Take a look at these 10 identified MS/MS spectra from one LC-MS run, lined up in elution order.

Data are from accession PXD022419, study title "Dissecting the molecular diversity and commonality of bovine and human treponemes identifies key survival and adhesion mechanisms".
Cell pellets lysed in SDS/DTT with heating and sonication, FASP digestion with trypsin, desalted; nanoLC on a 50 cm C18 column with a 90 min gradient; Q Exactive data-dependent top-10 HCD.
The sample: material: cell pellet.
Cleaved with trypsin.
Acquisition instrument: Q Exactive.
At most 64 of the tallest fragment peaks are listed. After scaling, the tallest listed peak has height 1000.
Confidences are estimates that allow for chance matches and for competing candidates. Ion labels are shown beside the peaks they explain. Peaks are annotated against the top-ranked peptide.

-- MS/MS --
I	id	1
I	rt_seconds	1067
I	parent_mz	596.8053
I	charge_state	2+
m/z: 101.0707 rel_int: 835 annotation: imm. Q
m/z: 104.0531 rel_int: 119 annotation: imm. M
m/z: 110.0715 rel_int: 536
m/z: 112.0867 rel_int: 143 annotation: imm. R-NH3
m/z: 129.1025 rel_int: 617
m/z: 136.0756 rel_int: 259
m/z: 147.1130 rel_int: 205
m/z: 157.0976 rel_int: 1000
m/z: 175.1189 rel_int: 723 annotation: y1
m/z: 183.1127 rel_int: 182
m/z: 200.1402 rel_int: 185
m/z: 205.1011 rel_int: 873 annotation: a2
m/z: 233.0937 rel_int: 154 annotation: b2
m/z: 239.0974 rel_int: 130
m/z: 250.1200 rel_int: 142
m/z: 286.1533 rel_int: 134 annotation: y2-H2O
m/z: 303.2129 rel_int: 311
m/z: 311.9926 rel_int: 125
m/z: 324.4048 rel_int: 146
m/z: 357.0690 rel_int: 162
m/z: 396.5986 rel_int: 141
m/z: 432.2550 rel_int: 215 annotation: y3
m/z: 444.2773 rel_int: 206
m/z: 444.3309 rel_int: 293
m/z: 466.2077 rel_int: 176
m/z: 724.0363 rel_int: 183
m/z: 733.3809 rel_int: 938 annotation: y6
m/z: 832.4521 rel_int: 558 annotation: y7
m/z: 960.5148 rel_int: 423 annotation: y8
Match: TMQVTAEKER (firm)
Matched intensity: 51%
Backbone bonds with an ion: 5 of 9
Observed mass: 1191.596 Da

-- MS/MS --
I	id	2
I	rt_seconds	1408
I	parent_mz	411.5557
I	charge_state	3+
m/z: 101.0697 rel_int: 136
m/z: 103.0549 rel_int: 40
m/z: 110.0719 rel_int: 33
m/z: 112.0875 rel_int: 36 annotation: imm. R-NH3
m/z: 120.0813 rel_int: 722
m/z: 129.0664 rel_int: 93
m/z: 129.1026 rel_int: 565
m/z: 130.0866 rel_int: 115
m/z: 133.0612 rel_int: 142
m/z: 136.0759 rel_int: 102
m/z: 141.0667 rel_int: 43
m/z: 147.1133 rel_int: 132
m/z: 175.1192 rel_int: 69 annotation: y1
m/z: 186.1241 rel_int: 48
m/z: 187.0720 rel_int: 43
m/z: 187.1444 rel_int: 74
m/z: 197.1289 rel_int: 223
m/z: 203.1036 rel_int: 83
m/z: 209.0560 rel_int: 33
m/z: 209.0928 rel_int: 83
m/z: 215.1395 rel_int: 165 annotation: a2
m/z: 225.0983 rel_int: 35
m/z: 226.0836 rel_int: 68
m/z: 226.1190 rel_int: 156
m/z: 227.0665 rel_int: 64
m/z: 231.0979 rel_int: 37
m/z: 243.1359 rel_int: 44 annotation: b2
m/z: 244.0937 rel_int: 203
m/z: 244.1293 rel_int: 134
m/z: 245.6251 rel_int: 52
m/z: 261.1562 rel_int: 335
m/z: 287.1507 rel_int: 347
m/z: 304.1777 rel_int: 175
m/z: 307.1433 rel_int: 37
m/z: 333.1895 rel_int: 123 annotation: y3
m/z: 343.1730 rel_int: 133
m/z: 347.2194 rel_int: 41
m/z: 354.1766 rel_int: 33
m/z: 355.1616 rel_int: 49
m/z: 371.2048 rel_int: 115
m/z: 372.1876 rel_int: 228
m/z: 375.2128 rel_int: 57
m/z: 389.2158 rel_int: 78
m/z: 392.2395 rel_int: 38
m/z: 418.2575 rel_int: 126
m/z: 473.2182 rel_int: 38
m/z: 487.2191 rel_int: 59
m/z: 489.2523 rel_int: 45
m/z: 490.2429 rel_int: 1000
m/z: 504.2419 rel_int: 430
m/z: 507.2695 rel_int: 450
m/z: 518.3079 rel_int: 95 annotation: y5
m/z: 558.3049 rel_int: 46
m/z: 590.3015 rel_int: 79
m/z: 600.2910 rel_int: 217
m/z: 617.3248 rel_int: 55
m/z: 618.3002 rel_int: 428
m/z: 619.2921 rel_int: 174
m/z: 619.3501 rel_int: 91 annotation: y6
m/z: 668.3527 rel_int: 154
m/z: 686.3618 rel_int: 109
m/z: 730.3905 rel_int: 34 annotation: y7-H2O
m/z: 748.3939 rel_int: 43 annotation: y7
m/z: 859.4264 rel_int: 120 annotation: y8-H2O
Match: ELLEETGKTGR (good)
Matched intensity: 9%
Backbone bonds with an ion: 6 of 10
Observed mass: 1231.645 Da
Probably co-isolated: FRADQIDQNK (3+, m/z 412.21): 147.11 -> y1, 261.16 -> y2, 304.18 -> b2, 375.21 -> b3, 389.22 -> y3, 490.24 -> b4, 504.24 -> y4, 617.32 -> y5, 618.30 -> b5

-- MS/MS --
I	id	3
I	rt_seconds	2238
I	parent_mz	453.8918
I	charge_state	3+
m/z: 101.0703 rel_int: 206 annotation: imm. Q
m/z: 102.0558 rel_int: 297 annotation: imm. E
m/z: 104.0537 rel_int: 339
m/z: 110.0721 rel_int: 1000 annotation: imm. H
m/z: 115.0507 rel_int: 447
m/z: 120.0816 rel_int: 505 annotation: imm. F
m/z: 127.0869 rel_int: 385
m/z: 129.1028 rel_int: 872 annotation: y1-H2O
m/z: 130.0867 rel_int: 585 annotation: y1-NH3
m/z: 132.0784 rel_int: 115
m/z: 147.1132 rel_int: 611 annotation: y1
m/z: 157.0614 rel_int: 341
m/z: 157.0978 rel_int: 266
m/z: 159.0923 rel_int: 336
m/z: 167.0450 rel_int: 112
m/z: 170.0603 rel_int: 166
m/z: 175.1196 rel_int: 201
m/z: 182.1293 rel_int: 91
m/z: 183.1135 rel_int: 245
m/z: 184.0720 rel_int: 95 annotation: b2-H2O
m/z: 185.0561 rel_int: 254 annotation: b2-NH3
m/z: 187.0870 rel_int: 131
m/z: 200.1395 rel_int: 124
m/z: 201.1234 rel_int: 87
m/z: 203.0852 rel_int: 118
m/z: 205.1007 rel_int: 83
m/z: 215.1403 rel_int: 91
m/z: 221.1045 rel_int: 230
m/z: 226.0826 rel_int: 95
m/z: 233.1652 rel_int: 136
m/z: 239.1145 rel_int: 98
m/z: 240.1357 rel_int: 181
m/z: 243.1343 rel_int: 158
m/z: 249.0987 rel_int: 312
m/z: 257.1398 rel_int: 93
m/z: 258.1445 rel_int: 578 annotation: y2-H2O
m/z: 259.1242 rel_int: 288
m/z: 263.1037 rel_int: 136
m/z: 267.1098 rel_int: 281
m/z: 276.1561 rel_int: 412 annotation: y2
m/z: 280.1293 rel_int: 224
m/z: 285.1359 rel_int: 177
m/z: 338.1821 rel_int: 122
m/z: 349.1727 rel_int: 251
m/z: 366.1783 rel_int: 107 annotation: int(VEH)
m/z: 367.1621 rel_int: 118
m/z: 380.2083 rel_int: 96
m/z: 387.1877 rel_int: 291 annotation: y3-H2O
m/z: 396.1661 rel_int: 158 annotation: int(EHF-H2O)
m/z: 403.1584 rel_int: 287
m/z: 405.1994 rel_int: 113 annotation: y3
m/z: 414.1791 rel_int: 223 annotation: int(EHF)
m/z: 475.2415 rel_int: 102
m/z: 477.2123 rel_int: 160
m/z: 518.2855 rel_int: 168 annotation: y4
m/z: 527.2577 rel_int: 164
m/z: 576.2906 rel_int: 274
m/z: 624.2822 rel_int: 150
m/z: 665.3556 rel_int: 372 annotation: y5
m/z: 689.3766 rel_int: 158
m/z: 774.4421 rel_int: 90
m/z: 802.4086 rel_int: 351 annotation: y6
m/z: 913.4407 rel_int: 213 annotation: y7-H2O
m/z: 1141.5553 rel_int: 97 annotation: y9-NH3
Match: SNQVEHFLEEK (firm)
Matched intensity: 48%
Backbone bonds with an ion: 6 of 10
Observed mass: 1358.654 Da

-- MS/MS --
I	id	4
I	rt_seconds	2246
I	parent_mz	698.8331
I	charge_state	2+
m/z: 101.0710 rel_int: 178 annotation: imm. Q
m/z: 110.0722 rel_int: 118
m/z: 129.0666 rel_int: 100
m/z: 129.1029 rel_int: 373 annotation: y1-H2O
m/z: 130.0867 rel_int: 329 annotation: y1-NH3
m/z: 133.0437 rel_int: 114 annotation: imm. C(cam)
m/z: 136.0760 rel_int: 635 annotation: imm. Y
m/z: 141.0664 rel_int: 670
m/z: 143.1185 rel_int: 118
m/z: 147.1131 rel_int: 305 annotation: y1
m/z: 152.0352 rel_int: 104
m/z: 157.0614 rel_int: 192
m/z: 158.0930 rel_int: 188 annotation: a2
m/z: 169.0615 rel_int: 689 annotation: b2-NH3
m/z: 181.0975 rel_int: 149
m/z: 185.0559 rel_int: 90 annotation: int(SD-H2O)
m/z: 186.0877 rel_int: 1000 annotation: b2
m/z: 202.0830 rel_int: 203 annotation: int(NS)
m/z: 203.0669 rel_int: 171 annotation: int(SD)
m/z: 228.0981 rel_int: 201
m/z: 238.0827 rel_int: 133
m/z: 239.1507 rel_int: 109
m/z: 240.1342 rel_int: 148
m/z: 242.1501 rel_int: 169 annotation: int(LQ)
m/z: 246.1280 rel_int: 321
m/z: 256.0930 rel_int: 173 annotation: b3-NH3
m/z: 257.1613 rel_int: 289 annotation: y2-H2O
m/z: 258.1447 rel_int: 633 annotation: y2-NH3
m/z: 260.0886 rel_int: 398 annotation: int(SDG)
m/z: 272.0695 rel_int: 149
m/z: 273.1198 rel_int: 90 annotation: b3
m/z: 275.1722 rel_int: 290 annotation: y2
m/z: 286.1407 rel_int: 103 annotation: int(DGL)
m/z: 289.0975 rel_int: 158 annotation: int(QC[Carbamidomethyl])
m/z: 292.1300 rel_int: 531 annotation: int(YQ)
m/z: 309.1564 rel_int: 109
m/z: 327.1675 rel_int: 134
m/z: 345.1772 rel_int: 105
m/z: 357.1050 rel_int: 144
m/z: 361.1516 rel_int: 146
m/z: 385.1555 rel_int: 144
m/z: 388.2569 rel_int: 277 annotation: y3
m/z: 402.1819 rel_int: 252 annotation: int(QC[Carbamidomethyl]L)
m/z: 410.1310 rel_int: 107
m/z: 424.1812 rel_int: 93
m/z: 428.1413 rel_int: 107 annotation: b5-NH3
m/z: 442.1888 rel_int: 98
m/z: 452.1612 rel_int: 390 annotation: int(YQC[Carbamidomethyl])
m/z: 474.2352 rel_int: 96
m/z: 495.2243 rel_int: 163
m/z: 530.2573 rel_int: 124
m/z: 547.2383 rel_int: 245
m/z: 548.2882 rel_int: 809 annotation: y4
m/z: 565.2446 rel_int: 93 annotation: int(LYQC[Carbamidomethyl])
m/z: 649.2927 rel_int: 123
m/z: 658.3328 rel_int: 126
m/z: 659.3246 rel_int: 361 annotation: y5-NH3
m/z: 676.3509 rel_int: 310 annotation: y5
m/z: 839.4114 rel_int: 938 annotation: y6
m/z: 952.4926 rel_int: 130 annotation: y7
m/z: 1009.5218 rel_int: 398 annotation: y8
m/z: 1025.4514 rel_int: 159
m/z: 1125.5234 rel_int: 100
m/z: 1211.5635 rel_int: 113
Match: ANSDGLYQC[Carbamidomethyl]LQK (firm)
Matched intensity: 70%
Backbone bonds with an ion: 10 of 11
Observed mass: 1395.652 Da

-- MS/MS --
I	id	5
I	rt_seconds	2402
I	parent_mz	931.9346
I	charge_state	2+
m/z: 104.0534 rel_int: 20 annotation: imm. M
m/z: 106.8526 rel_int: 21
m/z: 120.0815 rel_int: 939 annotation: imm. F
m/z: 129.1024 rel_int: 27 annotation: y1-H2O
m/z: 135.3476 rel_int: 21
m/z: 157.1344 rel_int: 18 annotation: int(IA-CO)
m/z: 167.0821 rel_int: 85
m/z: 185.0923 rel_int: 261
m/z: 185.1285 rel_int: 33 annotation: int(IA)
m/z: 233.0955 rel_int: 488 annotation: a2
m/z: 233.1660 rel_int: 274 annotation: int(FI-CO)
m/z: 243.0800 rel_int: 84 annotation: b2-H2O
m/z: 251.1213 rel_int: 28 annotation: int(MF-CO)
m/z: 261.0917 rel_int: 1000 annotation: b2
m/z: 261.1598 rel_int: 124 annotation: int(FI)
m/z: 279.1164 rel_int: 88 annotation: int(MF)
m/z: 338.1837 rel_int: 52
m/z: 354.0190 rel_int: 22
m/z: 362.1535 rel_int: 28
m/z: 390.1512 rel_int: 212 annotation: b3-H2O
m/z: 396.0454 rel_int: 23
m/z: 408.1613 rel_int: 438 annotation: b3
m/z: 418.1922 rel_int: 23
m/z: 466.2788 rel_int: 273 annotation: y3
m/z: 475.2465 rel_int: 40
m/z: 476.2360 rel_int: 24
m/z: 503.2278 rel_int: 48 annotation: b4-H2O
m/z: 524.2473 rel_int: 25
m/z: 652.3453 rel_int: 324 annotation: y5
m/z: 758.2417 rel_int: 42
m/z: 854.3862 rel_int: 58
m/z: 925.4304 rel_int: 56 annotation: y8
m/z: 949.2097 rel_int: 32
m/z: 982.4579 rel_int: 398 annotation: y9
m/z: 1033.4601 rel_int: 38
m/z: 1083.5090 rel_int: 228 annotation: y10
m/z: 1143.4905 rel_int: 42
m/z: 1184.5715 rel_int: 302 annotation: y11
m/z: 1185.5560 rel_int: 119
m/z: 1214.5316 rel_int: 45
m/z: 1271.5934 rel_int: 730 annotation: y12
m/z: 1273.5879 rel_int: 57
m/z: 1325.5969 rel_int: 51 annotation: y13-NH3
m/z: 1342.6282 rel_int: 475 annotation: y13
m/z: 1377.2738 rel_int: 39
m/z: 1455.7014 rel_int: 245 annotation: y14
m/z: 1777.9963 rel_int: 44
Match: EMFIASTTGASDADRYK (firm)
Matched intensity: 86%
Backbone bonds with an ion: 10 of 16
Observed mass: 1861.855 Da

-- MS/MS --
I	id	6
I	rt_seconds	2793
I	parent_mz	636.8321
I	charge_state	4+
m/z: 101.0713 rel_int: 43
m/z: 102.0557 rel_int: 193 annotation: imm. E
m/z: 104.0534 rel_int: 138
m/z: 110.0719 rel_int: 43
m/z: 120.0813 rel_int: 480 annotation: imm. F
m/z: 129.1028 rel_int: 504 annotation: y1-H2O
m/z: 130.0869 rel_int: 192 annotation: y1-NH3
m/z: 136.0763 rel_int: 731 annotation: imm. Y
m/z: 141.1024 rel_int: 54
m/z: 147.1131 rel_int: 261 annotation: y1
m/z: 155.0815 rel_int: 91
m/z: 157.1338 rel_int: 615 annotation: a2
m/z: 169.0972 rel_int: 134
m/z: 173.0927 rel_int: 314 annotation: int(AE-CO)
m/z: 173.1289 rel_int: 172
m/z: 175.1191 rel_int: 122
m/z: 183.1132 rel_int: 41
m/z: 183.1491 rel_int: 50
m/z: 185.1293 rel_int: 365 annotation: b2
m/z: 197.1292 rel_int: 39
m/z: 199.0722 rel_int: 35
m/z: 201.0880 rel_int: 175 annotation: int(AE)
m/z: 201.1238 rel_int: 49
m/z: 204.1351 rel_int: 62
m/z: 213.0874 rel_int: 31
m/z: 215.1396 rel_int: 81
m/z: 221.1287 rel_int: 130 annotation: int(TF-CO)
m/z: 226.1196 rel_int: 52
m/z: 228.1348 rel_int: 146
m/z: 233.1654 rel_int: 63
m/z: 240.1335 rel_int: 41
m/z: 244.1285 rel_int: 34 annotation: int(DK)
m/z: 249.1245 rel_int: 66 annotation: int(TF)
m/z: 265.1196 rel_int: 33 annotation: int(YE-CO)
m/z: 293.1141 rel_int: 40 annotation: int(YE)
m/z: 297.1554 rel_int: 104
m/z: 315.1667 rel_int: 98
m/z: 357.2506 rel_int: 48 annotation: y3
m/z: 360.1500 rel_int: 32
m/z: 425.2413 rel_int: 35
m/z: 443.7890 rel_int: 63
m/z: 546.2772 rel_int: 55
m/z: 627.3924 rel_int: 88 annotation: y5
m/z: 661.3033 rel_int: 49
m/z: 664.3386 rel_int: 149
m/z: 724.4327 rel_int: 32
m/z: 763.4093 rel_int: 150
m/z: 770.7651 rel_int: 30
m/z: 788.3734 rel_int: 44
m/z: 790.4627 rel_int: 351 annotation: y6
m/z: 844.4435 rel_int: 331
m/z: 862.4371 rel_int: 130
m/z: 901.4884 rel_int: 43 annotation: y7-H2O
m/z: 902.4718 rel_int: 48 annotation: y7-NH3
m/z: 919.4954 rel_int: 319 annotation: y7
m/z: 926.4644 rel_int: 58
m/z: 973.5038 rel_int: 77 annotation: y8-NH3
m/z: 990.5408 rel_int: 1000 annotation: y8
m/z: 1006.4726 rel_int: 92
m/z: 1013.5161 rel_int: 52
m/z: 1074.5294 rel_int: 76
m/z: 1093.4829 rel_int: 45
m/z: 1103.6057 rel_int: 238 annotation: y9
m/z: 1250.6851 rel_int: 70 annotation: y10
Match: LAESDKEKYETFIAEYNRPLK (good)
Matched intensity: 67%
Backbone bonds with an ion: 9 of 20
Observed mass: 2543.299 Da

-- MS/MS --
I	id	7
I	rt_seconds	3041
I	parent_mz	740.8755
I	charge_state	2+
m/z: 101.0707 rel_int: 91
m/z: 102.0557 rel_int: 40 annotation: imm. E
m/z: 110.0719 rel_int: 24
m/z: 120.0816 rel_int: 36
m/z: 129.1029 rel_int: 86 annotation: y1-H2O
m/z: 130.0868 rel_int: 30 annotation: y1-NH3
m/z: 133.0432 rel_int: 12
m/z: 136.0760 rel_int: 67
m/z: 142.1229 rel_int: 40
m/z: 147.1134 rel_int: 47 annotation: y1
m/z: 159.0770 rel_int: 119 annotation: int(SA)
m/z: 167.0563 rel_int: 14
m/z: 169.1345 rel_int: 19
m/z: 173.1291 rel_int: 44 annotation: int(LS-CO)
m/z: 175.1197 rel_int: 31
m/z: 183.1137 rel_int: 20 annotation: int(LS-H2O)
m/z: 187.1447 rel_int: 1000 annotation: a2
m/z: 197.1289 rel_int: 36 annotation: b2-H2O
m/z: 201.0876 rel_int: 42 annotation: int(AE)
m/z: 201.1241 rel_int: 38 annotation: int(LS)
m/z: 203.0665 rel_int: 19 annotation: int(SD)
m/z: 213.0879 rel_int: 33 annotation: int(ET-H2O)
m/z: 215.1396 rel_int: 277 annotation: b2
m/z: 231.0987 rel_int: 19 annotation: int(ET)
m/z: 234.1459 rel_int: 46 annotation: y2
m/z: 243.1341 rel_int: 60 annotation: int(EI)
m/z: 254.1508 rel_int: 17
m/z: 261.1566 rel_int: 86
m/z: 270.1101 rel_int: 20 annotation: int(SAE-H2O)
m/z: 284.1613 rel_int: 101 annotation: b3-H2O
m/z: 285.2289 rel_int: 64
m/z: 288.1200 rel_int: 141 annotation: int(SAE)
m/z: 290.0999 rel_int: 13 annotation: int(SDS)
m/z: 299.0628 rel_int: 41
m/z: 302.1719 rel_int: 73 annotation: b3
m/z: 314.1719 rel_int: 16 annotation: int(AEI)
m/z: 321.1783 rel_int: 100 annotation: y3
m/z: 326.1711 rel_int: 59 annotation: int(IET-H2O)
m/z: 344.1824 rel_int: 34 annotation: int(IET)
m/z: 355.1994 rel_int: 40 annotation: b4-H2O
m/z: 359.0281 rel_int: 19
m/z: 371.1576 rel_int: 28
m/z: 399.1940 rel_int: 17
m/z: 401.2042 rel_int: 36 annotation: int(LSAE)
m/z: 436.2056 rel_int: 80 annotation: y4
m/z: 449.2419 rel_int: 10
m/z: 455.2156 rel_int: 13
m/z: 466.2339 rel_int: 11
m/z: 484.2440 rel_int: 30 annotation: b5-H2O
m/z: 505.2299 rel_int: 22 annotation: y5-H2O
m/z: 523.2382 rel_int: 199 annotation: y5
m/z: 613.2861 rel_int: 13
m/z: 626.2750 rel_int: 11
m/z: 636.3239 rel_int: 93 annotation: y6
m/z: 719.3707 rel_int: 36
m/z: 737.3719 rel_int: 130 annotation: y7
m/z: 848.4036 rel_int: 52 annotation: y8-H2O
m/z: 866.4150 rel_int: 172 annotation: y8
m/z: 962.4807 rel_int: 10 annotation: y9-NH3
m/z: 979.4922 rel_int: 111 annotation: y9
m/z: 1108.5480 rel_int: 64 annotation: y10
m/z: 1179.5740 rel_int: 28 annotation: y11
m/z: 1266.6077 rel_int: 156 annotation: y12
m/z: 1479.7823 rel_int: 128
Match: TLSAEIETLSDSSK (firm)
Matched intensity: 82%
Backbone bonds with an ion: 12 of 13
Observed mass: 1479.736 Da

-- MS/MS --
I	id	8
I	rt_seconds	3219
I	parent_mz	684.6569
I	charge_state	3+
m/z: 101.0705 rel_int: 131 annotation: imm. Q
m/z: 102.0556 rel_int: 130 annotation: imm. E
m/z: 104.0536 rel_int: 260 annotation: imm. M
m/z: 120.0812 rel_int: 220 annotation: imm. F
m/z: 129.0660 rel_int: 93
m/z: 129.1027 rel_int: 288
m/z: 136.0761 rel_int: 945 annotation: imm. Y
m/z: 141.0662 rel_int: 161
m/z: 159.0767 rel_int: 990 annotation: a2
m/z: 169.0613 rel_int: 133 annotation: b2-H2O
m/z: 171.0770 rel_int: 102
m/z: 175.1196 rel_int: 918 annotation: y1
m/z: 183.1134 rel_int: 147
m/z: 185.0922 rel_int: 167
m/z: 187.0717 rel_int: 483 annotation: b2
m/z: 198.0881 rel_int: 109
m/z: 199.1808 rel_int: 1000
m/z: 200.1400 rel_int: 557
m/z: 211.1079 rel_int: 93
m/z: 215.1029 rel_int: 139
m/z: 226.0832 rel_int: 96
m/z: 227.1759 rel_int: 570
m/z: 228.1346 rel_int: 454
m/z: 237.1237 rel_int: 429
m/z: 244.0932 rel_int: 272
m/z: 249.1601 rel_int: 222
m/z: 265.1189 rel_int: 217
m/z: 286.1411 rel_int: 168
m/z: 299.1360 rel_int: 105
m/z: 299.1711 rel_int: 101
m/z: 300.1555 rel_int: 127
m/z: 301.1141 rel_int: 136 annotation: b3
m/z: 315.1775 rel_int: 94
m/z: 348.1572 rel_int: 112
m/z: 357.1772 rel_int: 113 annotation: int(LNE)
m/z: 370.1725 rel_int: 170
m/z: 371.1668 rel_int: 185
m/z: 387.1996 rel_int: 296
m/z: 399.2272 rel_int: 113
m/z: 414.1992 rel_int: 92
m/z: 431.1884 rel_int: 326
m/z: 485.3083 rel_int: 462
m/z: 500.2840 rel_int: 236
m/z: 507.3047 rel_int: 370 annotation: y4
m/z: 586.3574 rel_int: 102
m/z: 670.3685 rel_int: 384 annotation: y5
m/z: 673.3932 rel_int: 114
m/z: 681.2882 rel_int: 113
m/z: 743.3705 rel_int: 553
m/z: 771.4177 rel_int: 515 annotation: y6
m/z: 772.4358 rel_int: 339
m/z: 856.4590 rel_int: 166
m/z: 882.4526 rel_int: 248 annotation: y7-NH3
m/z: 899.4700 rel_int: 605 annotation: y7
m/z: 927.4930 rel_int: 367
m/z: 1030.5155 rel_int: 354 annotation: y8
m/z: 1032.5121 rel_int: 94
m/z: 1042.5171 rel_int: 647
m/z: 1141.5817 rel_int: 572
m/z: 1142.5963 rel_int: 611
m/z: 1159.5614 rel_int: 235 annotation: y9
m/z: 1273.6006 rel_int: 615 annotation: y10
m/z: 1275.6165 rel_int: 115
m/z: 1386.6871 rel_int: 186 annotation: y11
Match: DANTTYLNEMQTYGFKR (firm)
Matched intensity: 41%
Backbone bonds with an ion: 11 of 16
Observed mass: 2050.949 Da
Probably co-isolated: IIVDAINELPDR (2+, m/z 684.38): 227.18 -> b2, 387.20 -> y3, 500.28 -> y4, 743.37 -> y6, 856.46 -> y7, 927.49 -> y8, 1042.52 -> y9, 1141.58 -> y10

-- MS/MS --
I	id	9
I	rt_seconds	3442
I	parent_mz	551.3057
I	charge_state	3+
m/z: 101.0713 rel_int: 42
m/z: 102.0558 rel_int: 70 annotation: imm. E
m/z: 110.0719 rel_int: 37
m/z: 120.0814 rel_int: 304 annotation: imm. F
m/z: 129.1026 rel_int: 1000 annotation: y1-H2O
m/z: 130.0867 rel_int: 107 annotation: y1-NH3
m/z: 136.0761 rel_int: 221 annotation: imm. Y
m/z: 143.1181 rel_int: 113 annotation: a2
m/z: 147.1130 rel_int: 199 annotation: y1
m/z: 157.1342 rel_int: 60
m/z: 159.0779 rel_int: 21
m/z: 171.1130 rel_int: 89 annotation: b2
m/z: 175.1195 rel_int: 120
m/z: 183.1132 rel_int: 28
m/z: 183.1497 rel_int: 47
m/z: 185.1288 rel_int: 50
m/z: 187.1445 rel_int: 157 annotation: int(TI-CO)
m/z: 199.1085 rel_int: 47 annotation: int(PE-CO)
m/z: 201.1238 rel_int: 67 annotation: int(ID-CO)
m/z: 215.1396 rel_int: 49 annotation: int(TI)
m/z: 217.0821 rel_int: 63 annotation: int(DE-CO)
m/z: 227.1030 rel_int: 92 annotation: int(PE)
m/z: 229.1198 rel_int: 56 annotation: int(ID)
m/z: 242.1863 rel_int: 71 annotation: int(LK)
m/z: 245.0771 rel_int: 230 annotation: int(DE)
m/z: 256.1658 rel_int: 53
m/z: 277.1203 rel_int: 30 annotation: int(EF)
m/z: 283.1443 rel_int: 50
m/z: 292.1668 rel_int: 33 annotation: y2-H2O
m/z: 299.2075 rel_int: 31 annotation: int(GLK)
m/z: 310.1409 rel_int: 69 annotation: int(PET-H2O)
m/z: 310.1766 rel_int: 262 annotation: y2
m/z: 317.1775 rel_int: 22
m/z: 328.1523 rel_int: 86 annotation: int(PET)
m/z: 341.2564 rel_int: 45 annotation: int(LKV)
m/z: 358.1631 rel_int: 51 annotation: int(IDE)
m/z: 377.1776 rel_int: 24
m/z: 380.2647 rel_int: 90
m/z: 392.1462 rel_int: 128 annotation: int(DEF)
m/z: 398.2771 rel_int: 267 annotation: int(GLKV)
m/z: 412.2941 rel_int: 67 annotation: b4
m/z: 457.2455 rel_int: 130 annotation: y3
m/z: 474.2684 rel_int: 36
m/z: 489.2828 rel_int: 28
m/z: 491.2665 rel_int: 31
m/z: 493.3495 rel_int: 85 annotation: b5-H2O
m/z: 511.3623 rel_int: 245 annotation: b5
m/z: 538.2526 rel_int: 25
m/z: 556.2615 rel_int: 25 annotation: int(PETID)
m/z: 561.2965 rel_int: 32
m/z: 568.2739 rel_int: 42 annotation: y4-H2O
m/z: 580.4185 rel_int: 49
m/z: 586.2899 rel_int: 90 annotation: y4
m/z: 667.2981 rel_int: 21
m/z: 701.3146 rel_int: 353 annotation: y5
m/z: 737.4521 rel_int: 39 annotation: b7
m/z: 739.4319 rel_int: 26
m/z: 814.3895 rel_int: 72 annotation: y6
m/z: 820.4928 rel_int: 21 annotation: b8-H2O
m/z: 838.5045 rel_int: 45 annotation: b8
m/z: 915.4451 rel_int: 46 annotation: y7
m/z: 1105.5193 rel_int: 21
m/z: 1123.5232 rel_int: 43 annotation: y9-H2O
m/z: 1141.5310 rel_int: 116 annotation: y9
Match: LGLKVPETIDEFYK (firm)
Matched intensity: 85%
Backbone bonds with an ion: 10 of 13
Observed mass: 1650.895 Da

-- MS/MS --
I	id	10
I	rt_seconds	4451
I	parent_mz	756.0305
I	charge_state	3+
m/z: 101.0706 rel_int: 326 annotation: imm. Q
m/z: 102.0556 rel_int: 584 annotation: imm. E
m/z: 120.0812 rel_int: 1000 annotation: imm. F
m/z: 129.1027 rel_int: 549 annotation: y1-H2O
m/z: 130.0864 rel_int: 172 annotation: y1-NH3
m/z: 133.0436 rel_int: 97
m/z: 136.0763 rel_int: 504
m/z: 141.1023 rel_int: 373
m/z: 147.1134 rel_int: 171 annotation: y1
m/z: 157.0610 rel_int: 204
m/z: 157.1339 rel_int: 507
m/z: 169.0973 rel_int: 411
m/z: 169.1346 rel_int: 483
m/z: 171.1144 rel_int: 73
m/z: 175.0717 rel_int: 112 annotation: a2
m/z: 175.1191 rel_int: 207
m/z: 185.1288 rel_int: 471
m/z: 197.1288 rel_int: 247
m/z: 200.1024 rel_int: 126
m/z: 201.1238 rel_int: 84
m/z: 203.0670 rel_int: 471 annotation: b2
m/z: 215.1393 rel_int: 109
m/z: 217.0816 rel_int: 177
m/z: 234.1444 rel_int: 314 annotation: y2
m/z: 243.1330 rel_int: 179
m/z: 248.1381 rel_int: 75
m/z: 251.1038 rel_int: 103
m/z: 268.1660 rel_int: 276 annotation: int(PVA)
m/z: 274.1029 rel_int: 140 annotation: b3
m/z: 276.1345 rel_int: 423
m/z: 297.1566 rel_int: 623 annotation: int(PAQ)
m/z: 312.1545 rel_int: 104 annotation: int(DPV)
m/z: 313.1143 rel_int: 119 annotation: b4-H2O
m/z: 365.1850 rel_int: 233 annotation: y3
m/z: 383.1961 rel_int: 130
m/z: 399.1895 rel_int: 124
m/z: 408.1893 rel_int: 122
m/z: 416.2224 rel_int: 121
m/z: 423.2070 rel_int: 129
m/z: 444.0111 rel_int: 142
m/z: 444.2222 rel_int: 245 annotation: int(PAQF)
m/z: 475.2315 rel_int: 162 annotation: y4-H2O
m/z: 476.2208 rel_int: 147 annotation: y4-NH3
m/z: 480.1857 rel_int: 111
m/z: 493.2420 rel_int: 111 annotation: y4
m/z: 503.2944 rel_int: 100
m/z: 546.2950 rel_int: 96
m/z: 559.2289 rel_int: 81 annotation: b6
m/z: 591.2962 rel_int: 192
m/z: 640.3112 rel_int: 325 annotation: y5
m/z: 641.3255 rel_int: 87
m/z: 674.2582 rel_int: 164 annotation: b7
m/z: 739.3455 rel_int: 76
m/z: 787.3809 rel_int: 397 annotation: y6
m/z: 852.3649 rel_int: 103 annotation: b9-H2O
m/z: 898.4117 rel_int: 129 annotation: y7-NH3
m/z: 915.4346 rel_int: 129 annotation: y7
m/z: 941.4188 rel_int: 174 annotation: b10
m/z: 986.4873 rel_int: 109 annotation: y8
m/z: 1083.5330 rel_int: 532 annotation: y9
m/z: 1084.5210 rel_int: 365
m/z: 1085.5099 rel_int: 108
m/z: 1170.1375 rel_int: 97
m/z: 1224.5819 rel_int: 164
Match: SDAGLDDPVALEPAQFFQMSK (firm)
Matched intensity: 53%
Backbone bonds with an ion: 14 of 20
Observed mass: 2265.070 Da